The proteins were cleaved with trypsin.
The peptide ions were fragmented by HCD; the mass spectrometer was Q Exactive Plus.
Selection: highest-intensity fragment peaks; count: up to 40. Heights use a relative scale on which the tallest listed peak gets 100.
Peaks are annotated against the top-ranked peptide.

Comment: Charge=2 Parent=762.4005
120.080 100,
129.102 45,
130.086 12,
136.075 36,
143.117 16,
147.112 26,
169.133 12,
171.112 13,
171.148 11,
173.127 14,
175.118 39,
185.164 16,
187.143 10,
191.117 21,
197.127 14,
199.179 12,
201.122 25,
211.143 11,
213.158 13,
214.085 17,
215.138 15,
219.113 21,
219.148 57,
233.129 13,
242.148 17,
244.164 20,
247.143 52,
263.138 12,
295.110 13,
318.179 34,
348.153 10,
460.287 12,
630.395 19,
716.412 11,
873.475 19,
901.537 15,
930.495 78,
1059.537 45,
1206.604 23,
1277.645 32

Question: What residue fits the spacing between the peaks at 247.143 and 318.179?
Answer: Taking the difference yields 71.036, in agreement with alanine (A), residue mass 71.037.

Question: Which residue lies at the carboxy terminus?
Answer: R, arginine.

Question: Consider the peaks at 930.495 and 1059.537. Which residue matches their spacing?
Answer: Gap 129.042: glutamate (E), residue mass 129.043.

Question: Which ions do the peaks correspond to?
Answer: 120.080 imm(F) | 143.117 VA-CO internal | 171.112 VA internal | 175.118 y1 | 187.143 IT-CO internal | 191.117 AF-CO internal | 197.127 IT-H2O internal | 215.138 IT internal | 219.113 AF internal | 219.148 a2 | 247.143 b2 | 318.179 b3 | 348.153 AFE internal | 460.287 y4 | 630.395 y6 | 873.475 y9 | 930.495 y10 | 1059.537 y11 | 1206.604 y12 | 1277.645 y13

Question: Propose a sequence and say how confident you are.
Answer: FVAFEGGGEGITALR [probable]

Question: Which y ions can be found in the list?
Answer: y1, y4, y6, y9, y10, y11, y12 and y13.

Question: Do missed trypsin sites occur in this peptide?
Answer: None.